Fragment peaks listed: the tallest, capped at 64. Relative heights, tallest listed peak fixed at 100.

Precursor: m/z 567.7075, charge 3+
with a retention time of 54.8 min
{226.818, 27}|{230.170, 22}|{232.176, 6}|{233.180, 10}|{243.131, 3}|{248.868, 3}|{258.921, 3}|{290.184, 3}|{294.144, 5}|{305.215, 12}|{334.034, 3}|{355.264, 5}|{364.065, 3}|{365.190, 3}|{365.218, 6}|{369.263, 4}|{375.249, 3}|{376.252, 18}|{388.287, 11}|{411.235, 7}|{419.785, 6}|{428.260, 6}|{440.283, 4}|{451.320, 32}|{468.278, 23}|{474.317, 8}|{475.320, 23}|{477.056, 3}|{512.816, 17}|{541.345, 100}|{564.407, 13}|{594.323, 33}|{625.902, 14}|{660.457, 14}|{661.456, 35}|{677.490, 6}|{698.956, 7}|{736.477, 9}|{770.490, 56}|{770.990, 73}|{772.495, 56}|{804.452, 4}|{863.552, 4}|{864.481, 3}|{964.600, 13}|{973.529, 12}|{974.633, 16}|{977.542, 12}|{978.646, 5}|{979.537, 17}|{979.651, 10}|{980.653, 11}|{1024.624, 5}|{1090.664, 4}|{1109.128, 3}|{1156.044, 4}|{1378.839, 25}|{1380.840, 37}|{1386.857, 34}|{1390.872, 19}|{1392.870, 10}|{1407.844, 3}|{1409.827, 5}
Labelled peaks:
mz,ion
451.32,y1 +K[TMTpro]
564.41,y2 +L
677.49,y3 +L
863.55,y5 +GE
964.60,y6 +T
369.26,b1++ +[TMTpro]-K[TMTpro]
419.79,b2++ +T
1024.62,b4 +GE
512.82,b4++
625.90,b6++ +LL
660.46,y3-NH3
305.22,tag ion
Suggested sequence: [TMTpro]-K[TMTpro]TGELLK[TMTpro] (tentative); [TMTpro]-K[TMTpro]TGEILK[TMTpro] (tentative)
I/L variants: identical fragment masses.

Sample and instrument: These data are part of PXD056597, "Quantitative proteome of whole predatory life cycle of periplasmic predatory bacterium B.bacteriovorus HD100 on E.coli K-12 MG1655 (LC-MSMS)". In terms of species, the sample is from Bdellovibrio bacteriovorus HD100. Recorded for this sample: strain: HD100 and K-12 MG1655; material: cell pellet; genotype: wild type; medium: Ca/HEPES buffer. The protease used was trypsin. Acquired on Orbitrap Fusion Lumos.